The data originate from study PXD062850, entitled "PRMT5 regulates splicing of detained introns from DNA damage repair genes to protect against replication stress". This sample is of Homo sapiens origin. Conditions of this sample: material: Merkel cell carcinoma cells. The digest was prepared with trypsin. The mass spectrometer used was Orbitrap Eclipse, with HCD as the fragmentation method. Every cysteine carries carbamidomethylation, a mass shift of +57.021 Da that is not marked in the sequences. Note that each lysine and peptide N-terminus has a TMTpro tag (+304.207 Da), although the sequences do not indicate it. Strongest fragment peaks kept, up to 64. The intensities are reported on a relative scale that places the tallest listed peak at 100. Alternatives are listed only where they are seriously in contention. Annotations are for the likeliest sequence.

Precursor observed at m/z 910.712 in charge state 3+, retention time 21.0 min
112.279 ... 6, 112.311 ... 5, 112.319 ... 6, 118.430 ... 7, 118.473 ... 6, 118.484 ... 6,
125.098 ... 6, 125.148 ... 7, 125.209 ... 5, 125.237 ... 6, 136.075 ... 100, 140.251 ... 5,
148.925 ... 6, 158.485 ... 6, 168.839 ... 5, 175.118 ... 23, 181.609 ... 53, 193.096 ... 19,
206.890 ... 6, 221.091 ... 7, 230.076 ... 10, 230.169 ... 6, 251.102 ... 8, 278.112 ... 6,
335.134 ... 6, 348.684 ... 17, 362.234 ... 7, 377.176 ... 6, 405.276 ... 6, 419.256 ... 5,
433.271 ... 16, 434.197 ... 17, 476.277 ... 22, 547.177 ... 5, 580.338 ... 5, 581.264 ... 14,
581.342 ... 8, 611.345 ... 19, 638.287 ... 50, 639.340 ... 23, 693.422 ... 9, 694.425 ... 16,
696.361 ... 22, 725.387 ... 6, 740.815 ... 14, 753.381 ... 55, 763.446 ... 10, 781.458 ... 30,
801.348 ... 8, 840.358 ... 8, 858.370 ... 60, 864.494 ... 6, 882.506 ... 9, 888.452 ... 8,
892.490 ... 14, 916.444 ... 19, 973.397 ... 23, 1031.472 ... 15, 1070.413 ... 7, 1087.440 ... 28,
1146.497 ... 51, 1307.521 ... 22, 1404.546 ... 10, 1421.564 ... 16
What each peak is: 175.118 y1, 377.176 y3, 434.197 y4, 581.264 y5, 638.287 y6, 801.348 y7, 858.370 y8, 973.397 y9, 1087.440 y10, 1307.521 y12, 1421.564 y13, 362.234 b1, 419.256 b2, 476.277 b3, 639.340 b4, 696.361 b5, 753.381 b6, 916.444 b7, 1031.472 b8, 1146.497 b9, 840.358 y8-H2O, 1070.413 y10-NH3, 1404.546 y13-NH3, 611.345 a4, 725.387 a6, 888.452 a7, 193.096 int. GY-CO, 221.091 int. GY, 230.076 int. ND, 278.112 int. YN, 335.134 int. YNG, 136.075 immonium Y
Best candidate: GGGYGGYDDYNGYNDGYGFGSDR, probability 99%
Modified residues: only the fixed ones
Formula: C113[13C]7H157N29[15N]2O43
Calculated mass: 2729.1227 Da
Source protein: Heterogeneous nuclear ribonucleoprotein H (HNRNPH1, P31943)
Protein's organism: Homo sapiens
Order not fixed by the main ion series: G12-Y13, S21-D22